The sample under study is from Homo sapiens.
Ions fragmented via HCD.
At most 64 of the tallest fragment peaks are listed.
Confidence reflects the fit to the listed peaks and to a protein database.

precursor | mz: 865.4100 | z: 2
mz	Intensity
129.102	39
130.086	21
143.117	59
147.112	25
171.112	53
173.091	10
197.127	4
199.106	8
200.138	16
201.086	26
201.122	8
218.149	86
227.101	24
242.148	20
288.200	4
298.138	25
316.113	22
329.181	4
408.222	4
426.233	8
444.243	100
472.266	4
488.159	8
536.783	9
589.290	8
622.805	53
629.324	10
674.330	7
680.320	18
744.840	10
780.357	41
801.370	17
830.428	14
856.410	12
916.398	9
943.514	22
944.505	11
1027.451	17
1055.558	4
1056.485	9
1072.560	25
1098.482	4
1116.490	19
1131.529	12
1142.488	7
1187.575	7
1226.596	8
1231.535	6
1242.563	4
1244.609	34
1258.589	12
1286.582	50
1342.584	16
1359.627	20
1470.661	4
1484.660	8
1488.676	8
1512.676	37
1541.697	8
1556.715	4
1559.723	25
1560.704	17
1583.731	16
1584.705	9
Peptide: AVAEDGDELRTEPEAK - secure
PTMs: none
Formula: C71H116N20O30
Calculated monoisotopic mass: 1728.8166 Da
Explained intensity: 82%
Observed mass: 1728.805 Da
Order not shown by the fragments: A1-V2, T11-E12, P13-E14
Marked peaks: 129.102: y1-H2O+; 130.086: y1-NH3+; 143.117: a2+; 147.112: y1+; 171.112: b2+; 173.091: int(AE-CO); 199.106: int(EP-CO); 200.138: y2-H2O+; 201.086: int(AE); 201.122: y2-NH3+; 218.149: y2+; 227.101: int(EP); 242.148: b3+; 298.138: int(PEA); 316.113: int(AED); 329.181: y3-H2O+; 426.233: y4-H2O+; 444.243: y4+; 472.266: y8++; 536.783: y9++; 622.805: y11++; 674.330: y6+; 680.320: y12++; 744.840: y13++; 780.357: y14++; 830.428: y7+; 856.410: precursor-H2O++; 943.514: y8+; 1056.485: b10+; 1072.560: y9+; 1187.575: y10+; 1226.596: y11-H2O+; 1244.609: y11+; 1258.589: a12+; 1286.582: b12+; 1359.627: y12+; 1470.661: y13-H2O+; 1488.676: y13+; 1512.676: b14+; 1541.697: y14-H2O+; 1559.723: y14+